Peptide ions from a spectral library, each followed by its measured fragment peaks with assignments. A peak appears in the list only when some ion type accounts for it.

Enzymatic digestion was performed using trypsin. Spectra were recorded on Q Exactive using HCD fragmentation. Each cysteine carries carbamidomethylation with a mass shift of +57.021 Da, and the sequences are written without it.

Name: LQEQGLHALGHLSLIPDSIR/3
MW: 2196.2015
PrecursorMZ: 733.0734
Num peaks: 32
101.071 11 Q immonium
110.071 72 H immonium
171.112 10 int GL
173.128 30 int LS-CO
175.118 36 y1
183.148 32 int IP-CO
201.122 62 int LS
209.102 11 int HA
211.143 20 int IP
214.155 8 a2
225.122 33 b2-NH3
240.097 8 int QE-H2O
242.149 65 b2
258.107 10 int QE
308.169 9 int GLH
371.190 14 b3
375.234 57 y3
379.206 11 int GLHA
587.312 100 y5
592.808 21 b11++
692.866 9 b13++
693.361 12 b13++ isotope
700.395 32 y6
740.901 9 b14-NH3++
749.401 11 b14++
764.930 16 y14++
813.479 18 y7
900.510 59 y8
905.505 12 y17-NH3++
970.027 16 y18-NH3++
978.527 19 y18++
1013.600 20 y9
Assignment confidence: confident

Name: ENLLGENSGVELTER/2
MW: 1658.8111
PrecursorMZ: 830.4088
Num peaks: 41
102.055 6 a1
175.118 18 y1
187.071 3 int GE
199.180 10 int LL-CO
200.139 5 int NL-CO
202.082 3 int NS
216.097 7 a2
226.081 41 b2-H2O
227.066 4 b2-NH3
227.175 5 int LL
228.133 3 int NL
244.092 100 b2
301.114 3 int GEN
304.159 6 y2
329.180 5 a3
339.164 39 b3-H2O
341.218 3 int NLL
357.175 49 b3
388.142 2 int GENS
405.207 12 y3
414.198 4 int LGEN
442.263 2 a4
452.248 6 b4-H2O
453.235 2 b4-NH3
470.258 2 b4
509.271 4 b5-H2O
518.292 16 y4
639.295 2 b6-NH3
647.330 19 y5
746.400 6 y6
803.422 18 y7
890.451 19 y8
986.494 2 y9-H2O
987.466 5 y9-NH3
1004.496 25 y9
1133.534 8 y10
1172.551 3 y11-H2O
1173.539 7 y11-NH3
1190.559 55 y11
1285.624 2 y12-H2O
1303.652 12 y12
Assignment confidence: confident

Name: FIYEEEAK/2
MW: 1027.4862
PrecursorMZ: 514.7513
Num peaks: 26
101.108 3 K immonium
120.081 100 F immonium
129.102 38 y1-H2O
130.086 8 y1-NH3
136.075 21 Y immonium
147.113 13 y1
200.140 4 y2-H2O
201.123 8 y2-NH3
218.150 20 y2
231.098 5 int EE-CO
233.165 65 a2
241.082 3 int EE-H2O
259.092 5 int EE
261.160 7 b2
265.119 9 int YE-CO
293.113 12 int YE
329.182 7 y3-H2O
330.130 4 int EEA
347.193 3 y3
388.135 3 int EEE
422.154 5 int YEE
458.227 5 y4-H2O
476.234 7 y4
605.279 6 y5
768.341 32 y6
881.418 3 y7
Assignment confidence: confident